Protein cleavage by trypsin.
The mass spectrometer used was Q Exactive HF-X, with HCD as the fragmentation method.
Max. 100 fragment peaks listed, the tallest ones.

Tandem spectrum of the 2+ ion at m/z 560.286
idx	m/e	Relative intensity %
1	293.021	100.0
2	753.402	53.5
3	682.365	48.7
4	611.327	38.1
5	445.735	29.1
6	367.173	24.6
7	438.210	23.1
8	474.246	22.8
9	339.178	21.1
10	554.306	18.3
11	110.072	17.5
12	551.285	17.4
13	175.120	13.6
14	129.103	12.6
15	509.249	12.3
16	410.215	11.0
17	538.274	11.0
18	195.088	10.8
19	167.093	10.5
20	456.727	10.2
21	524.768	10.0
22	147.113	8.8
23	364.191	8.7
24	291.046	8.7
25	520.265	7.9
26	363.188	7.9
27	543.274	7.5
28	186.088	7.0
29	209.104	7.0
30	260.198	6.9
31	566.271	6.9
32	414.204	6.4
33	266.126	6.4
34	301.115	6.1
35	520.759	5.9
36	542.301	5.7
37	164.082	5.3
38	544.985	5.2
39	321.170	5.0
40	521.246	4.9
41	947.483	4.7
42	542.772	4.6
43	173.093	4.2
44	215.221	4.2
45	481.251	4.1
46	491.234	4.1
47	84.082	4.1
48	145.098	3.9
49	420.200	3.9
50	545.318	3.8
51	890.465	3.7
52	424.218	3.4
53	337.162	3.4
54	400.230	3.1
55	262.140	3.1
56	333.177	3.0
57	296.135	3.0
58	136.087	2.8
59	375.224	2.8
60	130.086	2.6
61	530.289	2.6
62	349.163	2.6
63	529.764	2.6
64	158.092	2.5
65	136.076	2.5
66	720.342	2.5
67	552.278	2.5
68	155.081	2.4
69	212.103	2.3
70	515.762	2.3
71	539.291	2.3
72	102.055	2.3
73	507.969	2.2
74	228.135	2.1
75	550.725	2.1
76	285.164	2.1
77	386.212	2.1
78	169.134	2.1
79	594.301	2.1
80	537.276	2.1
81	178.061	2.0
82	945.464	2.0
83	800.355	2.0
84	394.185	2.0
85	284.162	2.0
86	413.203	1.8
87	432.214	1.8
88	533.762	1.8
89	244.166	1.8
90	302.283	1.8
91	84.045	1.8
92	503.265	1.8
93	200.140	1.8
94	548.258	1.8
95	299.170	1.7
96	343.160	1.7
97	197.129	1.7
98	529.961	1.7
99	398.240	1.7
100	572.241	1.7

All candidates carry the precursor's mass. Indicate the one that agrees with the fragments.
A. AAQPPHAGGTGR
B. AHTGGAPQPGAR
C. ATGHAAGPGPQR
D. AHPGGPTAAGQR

Answer: C

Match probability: 99%
Peak labels: imm(Q-NH3) at 84.045, imm(H) at 110.072, a2+ at 145.098, b2-H2O+ at 155.081, y1-NH3+ at 158.092, int GH-CO at 167.093, b2+ at 173.093, y1+ at 175.120, int GH at 195.088, int HA at 209.104, b3-H2O+ at 212.103, int GHA at 266.126, int TGH at 296.135, int GHAA at 337.162, a4+ at 339.178, b4-H2O+ at 349.163, b4+ at 367.173, y3+ at 400.230, a5+ at 410.215, b5-H2O+ at 420.200, b5+ at 438.210, y9++ at 445.735, y10++ at 474.246, a6+ at 481.251, b6-H2O+ at 491.234, b6+ at 509.249, y11-H2O++ at 515.762, y11++ at 524.768, y5-NH3+ at 537.276, a7+ at 538.274, b7-H2O+ at 548.258, parent-H2O++ at 551.285, y5+ at 554.306, b7+ at 566.271, y6-NH3+ at 594.301, y6+ at 611.327, y7+ at 682.365, b9+ at 720.342, y8+ at 753.402, y9+ at 890.465, b11+ at 945.464, y10+ at 947.483